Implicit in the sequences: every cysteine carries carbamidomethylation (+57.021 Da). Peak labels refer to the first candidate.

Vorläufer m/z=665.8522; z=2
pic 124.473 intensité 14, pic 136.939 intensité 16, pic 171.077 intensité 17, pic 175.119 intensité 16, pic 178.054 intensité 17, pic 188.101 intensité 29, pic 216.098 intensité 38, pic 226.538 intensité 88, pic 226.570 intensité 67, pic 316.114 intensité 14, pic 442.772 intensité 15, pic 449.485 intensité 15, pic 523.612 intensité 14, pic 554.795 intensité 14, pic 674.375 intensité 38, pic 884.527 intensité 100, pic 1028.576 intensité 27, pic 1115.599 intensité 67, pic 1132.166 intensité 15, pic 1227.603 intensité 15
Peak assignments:
175.119 → y1
674.375 → y6
884.527 → y8
442.772 → y8²⁺
1028.576 → y10
1115.599 → y11
216.098 → b2
188.101 → a2
Sequences that fit:
- NTSGSPLGEVTIR | strong, 90%
Modifications: none | Chemical formula: C55H95N17O21 | Calculated monoisotopic mass: 1329.6888 Da | Mass error: +0.8 ppm | Intensity explained: 52% | Cleavages seen: 5 of 12 | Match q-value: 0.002 | Measured neutral mass: 1329.690 Da | Order not shown by the fragments: N1-T2, G4-S5, P6-L7, G8-I12

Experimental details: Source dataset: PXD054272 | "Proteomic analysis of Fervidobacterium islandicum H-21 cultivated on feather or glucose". The sample derives from Fervidobacterium islandicum. The study asks which enzymes the thermophilic anaerobe Fervidobacterium islandicum H-21 uses to degrade feather keratin. Cells were grown with chicken feather or glucose as sole carbon source, and the cellular proteome and exoproteome were compared by label-free shotgun proteomics. For digestion, trypsin was used. Acquired on Orbitrap Exploris 480.